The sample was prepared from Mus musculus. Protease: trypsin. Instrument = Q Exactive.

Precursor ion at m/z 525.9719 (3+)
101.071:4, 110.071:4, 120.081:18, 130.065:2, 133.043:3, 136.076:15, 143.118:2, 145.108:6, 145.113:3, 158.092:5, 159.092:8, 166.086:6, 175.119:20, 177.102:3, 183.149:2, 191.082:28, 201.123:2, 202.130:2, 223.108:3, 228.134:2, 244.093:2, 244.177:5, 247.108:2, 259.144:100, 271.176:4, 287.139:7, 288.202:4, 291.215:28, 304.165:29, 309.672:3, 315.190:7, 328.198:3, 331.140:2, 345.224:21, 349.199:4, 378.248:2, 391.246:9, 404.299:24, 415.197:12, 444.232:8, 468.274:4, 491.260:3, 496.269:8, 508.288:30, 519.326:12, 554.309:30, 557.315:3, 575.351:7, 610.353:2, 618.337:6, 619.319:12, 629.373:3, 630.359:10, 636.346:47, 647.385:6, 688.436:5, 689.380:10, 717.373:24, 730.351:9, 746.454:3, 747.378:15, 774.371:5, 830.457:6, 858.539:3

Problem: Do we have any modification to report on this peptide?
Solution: Yes, list an iTRAQ 4-plex tag on the N-terminus and an iTRAQ 4-plex tag on K10.

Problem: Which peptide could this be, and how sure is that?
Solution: [iTRAQ4plex]-VFYYLVQDLK[iTRAQ4plex] (0.99)

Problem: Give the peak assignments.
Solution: 101.071 (imm(Q)) | 120.081 (imm(F)) | 136.076 (imm(Y)) | 145.108 (cleaved tag) | 244.177 (b1) | 291.215 (y1) | 315.190 (y4-H2O²⁺) | 391.246 (b2) | 404.299 (y2) | 519.326 (y3) | 554.309 (b3) | 629.373 (y4-H2O) | 630.359 (y4-NH3) | 647.385 (y4) | 689.380 (a4) | 717.373 (b4) | 746.454 (y5) | 830.457 (b5)

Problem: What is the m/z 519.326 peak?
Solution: The identity of the m/z 519.326 peak is y3: the last 3 residues (DLK), charge 1+.